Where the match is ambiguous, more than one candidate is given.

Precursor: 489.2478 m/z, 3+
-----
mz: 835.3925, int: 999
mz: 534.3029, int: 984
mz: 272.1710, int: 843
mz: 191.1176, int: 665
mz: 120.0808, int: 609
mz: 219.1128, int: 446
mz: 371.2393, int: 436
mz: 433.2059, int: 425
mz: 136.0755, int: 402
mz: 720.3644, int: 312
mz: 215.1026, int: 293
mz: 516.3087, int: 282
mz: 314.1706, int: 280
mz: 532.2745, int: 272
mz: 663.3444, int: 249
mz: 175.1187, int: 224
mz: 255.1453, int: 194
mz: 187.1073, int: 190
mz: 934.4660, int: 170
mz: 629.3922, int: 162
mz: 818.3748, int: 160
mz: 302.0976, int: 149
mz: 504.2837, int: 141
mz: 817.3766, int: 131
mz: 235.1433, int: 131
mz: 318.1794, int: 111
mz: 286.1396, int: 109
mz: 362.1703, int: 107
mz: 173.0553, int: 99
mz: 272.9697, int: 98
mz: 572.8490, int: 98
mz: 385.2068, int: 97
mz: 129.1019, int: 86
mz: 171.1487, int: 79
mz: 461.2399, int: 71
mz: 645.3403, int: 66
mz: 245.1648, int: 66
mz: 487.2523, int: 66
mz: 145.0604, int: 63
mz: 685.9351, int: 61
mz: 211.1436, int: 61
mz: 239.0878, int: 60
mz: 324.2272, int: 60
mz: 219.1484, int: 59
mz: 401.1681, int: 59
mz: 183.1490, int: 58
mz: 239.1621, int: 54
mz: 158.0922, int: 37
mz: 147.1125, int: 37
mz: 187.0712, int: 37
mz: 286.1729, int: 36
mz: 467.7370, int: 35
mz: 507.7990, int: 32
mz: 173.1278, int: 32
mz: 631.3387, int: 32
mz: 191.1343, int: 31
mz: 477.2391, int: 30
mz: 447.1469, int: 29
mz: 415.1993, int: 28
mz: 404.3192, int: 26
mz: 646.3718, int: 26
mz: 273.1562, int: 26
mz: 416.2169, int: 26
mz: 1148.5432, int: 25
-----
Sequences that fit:
- AFVDVVN[Deamidated]GEYVPR, firm, 99%
Mods: deamidation on N7; Chemical formula: C67H100N16O21; Calculated monoisotopic mass: 1464.7249 Da; Explained intensity: 82%; Protein: Unconventional prefoldin RPB5 interactor 1 (URI1, O94763); Location: 394-406; Organism: Homo sapiens; Stretches of unproven order: A1-F2
Matched peaks: y7+ (835.3925), y4+ (534.3029), y2+ (272.1710), a2+ (191.1176), imm(F) (120.0808), b2+ (219.1128), y3+ (371.2393), b4+ (433.2059), imm(Y) (136.0755), y6+ (720.3644), int VD (215.1026), int VDV (314.1706), b5+ (532.2745), y5+ (663.3444), y1+ (175.1187), y2-NH3+ (255.1453), int VD-CO (187.1073), y8+ (934.4660), y7-NH3+ (818.3748), int N[Deamidated]GE (302.0976), a5+ (504.2837), y7-H2O+ (817.3766), b3+ (318.1794), int FVD (362.1703), int N[Deamidated]G (173.0553), int FVDV (461.2399), y5-H2O+ (645.3403), int N[Deamidated]G-CO (145.0604), int VN[Deamidated]GE (401.1681), y1-NH3+ (158.0922), int GE (187.0712), y8++ (467.7370), b6+ (631.3387), b4-H2O+ (415.1993), y10+ (1148.5432)

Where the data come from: The sample comes from Homo sapiens. Digestion: trypsin. Fragment ions were generated by HCD.